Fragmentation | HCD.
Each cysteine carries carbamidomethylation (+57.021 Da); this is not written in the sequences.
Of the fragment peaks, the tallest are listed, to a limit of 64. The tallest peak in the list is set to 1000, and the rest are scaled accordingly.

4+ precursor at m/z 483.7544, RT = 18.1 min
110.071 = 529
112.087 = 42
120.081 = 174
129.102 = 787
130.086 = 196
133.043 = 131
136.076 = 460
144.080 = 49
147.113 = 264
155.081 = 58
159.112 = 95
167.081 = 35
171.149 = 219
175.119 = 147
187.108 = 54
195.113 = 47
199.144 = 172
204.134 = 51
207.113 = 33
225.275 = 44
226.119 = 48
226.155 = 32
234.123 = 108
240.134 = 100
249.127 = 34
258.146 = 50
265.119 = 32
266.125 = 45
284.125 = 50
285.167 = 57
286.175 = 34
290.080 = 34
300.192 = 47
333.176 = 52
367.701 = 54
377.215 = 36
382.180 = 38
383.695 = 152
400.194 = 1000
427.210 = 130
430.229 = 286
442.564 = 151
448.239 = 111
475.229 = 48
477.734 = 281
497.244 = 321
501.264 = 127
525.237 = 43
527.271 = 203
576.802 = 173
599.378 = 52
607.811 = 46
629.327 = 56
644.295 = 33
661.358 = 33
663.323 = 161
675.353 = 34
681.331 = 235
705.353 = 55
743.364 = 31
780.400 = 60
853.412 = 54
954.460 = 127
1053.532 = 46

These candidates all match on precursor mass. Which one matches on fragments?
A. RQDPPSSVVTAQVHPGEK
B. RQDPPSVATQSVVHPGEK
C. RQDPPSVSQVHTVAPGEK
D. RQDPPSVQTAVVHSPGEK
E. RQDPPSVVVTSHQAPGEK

RQDPPSVVVTSHQAPGEK, listed as E. b and y ions matched in the spectrum: 8 for A, 10 for B, 11 for C, 10 for D and 19 for E.

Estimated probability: 99%
Fragment annotation:
ion	m/z
imm. H	110.071
imm. R-NH3	112.087
y1-H2O	129.102
y1-NH3	130.086
y1	147.113
internal PG	155.081
internal SV-CO	159.112
internal VV-CO	171.149
internal SV	187.108
internal PP	195.113
internal VV	199.144
internal APG	226.119
b4++	249.127
y2-H2O	258.146
internal HQ	266.125
internal PGE	284.125
b2	285.167
internal SVV	286.175
internal VVT	300.192
y3	333.176
b3-H2O	382.180
y7++	383.695
b3	400.194
y8++	427.210
y4	430.229
y9++	477.734
b4	497.244
y5	501.264
y10++	527.271
y11++	576.802
y6	629.327
b6-H2O	663.323
b6	681.331
b14-NH3++	743.364
b7	780.400
y8	853.412
y9	954.460
y10	1053.532